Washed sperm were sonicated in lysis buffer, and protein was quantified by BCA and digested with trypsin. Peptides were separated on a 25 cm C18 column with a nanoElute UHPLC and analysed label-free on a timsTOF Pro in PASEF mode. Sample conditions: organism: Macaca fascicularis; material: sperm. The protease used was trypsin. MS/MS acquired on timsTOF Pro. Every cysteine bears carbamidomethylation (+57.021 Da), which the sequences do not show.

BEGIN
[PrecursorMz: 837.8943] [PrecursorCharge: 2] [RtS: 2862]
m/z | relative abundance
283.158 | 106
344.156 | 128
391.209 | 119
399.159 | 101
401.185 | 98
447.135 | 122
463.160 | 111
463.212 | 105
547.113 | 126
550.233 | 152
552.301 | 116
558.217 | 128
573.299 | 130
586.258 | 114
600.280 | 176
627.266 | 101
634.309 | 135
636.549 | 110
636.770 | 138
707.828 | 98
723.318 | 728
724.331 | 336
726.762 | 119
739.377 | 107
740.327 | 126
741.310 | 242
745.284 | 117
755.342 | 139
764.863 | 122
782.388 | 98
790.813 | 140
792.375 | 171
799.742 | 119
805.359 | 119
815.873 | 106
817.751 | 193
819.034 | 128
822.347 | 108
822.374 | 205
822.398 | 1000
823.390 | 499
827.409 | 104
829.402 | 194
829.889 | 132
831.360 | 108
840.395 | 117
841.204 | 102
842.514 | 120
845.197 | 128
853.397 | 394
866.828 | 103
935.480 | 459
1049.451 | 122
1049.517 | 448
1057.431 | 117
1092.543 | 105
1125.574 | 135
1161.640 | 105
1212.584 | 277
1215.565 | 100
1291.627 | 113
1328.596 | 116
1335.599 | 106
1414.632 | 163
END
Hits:
- FLSDYNIVCSSEIK: high, 85%
- another sequence or form: very low, 15%
Modifications: only the fixed ones
Elemental formula: C74H115N17O25S
Calculated mass: 1673.7971 Da
Error: -13.7 ppm
Matched intensity: 37%
Bond coverage: 6 of 13
Precursor neutral mass: 1673.774 Da
Residues the ladder does not order: F1-L2, S3-D4, C9-K14
Interpreted peaks: b4 at 463.212; y12++ at 707.828; y6 at 723.318; b6 at 740.327; y7-NH3 at 805.359; y7 at 822.398; parent-NH3++ at 829.402; b7 at 853.397; y8 at 935.480; y9 at 1049.517; y10 at 1212.584; y12 at 1414.632